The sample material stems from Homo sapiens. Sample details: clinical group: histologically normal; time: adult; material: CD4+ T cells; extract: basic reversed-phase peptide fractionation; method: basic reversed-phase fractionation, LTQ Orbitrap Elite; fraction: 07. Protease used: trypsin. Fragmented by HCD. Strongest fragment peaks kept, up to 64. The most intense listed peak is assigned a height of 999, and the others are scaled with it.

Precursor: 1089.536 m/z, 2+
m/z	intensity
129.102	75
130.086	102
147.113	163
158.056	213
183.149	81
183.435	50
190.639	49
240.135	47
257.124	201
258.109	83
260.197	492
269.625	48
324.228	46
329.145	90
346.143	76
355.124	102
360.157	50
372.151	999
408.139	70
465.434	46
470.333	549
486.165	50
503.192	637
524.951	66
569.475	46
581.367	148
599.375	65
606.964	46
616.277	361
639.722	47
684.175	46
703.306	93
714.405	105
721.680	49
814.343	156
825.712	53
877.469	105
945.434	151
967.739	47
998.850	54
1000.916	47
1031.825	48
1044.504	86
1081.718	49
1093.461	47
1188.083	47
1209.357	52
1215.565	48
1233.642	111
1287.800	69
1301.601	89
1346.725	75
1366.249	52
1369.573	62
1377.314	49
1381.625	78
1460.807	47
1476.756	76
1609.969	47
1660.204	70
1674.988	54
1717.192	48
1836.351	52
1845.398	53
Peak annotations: 129.102 -> y1-H2O, 130.086 -> y1-NH3, 147.113 -> y1, 158.056 -> b1, 257.124 -> b2, 258.109 -> int QE, 260.197 -> y2, 324.228 -> int PIL, 346.143 -> int VDM, 355.124 -> b3-NH3, 360.157 -> int DML, 372.151 -> b3, 408.139 -> int EYD, 470.333 -> y4, 486.165 -> b4-NH3, 503.192 -> b4, 581.367 -> y5-H2O, 599.375 -> y5, 616.277 -> b5, 703.306 -> b6, 714.405 -> y6, 814.343 -> b7-H2O, 877.469 -> y7, 945.434 -> b8, 1044.504 -> b9, 1233.642 -> y10, 1301.601 -> b11, 1346.725 -> y11
ID: (+43.01)-NVDMLSELVQEYDEPILK (very strong, 99%)
Bonds covered: 15 of 17
Protein match: Nucleosome assembly protein 1-like 4 (NAP1L4, Q99733)
Organism: Homo sapiens
Observed mass: 2177.057 Da
Residues the ladder does not order: Q10-E11, P15-I16